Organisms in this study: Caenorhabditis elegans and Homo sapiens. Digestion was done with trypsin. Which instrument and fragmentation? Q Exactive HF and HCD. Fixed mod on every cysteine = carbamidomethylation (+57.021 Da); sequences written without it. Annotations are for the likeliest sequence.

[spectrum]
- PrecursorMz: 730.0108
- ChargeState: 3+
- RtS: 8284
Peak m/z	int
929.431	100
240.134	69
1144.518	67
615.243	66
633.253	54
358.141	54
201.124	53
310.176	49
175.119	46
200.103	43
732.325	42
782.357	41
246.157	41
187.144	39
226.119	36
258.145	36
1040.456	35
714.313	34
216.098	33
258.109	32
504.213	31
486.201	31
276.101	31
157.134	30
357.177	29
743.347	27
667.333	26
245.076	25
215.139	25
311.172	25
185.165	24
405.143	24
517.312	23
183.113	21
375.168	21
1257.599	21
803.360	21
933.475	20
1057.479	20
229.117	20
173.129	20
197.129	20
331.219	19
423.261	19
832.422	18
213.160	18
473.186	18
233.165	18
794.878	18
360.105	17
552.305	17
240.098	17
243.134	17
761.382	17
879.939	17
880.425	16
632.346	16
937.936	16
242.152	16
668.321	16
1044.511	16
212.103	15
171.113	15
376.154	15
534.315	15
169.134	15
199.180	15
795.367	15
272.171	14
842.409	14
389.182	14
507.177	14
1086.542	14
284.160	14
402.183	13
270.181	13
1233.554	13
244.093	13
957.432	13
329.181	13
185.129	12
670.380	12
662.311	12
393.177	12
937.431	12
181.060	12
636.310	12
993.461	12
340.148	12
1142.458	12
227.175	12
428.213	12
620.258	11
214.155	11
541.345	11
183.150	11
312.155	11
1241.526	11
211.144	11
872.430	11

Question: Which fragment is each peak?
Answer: 929.431: y7 | 1144.518: y9 | 615.243: b5-H2O | 633.253: b5 | 358.141: b3-H2O | 201.124: a2 | 310.176: y2 | 732.325: b6 | 782.357: y6 | 1040.456: y8-NH3 | 714.313: b6-H2O | 504.213: b4 | 486.201: b4-H2O | 357.177: internal-QEV | 667.333: y5 | 311.172: internal-QLS-H2O | 405.143: internal-M[Oxidation]QE | 375.168: internal-VM[Oxidation]Q | 1257.599: y10 | 803.360: b7 | 1057.479: y8 | 229.117: b2 | 423.261: y3 | 473.186: internal-DDEL | 360.105: internal-DDE | 552.305: y4 | 668.321: b6-CH4SO | 1044.511: b9 | 376.154: b3 | 507.177: internal-FDDE | 329.181: internal-QLS | 428.213: internal-QEVA | 312.155: b3-CH4SO

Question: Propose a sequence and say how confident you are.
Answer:
1. EVM[Oxidation]QEVAQLSQFDDELYK: 0.99

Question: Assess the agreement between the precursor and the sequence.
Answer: The error is +2.9 ppm, given a calculated m/z of 730.0087.

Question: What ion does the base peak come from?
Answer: It is y7 at m/z 929.431: the last 7 residues (FDDELYK), charge 1+.